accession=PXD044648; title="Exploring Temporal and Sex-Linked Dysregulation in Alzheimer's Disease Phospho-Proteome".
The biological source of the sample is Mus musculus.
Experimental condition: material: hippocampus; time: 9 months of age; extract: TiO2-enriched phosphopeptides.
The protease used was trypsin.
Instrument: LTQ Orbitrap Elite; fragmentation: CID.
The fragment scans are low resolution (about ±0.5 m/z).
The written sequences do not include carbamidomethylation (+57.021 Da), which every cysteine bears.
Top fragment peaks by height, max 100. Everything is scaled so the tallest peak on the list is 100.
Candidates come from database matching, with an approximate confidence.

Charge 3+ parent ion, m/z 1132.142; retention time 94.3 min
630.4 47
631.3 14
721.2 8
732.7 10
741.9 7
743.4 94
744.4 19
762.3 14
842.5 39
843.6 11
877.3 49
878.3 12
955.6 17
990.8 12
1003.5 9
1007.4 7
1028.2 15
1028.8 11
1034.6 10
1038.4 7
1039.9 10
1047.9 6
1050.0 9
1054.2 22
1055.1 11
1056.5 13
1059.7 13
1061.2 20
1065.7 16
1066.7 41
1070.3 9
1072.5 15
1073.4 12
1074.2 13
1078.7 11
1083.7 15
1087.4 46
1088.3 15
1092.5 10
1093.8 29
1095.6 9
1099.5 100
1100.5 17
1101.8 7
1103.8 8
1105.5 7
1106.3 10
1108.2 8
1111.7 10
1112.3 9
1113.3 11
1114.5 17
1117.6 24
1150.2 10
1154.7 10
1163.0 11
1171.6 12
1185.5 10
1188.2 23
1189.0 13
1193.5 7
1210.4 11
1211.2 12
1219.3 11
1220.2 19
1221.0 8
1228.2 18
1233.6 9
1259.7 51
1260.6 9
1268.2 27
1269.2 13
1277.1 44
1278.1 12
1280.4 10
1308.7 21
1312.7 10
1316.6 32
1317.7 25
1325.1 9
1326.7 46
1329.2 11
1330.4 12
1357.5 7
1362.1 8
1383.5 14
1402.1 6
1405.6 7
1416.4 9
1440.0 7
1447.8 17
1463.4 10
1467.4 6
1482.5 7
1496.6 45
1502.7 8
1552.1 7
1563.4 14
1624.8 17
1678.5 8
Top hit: SPDLGEYDPLTQADS[+79.9663]DES[+79.9663]EDDLVLNLQQK
Match probability: 0.98
Modifications: phosphorylation on S15 and phosphorylation on S18
Molecular formula: C136H214N34O63P2
Bonds covered: 14 of 28
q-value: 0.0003
Organism: Mus musculus
Residues the ladder does not order: S1-Y7, P9-L10, A13-D14, S15-D20
Fragment annotation:
- y5, 630.4
- y5 isotope, 631.3
- y6, 743.4
- y6 isotope, 744.4
- b7, 762.3
- y7, 842.5
- y7 isotope, 843.6
- b8, 877.3
- b8 isotope, 878.3
- y8, 955.6
- y17^2+, 1039.9
- b19-H3PO4^2+, 1056.5
- b10, 1087.4
- b10 isotope, 1088.3
- p-H3PO4^3+, 1099.5
- y18^2+, 1103.8
- y19^2+, 1154.7
- b20^2+, 1163.0
- b21-H3PO4^2+, 1171.6
- b22-H3PO4^2+, 1228.2
- y21^2+, 1259.7
- y22-H3PO4^2+ or b22-H2O^2+, 1268.2
- b22^2+, 1277.1
- b12, 1316.6
- b12 isotope, 1317.7
- b23^2+, 1326.7
- b25^2+, 1440.0
- b26-H3PO4^2+, 1447.8
- y25-H2O^2+, 1482.5
- b26^2+, 1496.6
- b14, 1502.7
- b28^2+, 1624.8